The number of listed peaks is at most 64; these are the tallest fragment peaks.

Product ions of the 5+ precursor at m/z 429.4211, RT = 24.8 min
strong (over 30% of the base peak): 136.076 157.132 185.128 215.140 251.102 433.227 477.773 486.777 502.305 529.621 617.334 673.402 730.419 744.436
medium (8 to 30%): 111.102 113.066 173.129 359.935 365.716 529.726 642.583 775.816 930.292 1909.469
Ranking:
#1 DYSSHKENPLELLDAQKR | 90%
Modifications: none; Formula: C92H147N27O32; Precursor error: -0.7 ppm; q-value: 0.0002; Protein: IMP dehydrogenase (CPZ25_008460, A0A4P9C9K0); Taxon: Eubacterium maltosivorans; Observed mass: 2142.069 Da; Residues whose order the peaks leave open: D1-P9, E11-L12, A15-R18
Fragment ions: 617.33 -> y5, 251.10 -> a2, 477.77 -> y8-H2O(2+), 730.42 -> y6, 502.31 -> y4, 486.78 -> y8(2+), 136.08 -> immonium Y, 365.72 -> y6(2+), 529.73 -> b9(2+)

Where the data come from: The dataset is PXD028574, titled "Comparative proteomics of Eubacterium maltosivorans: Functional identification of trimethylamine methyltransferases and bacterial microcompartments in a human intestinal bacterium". Species sampled: Eubacterium maltosivorans. The proteins underwent trypsin digestion. Precursors were fragmented using HCD; instrument: Orbitrap Exploris 480.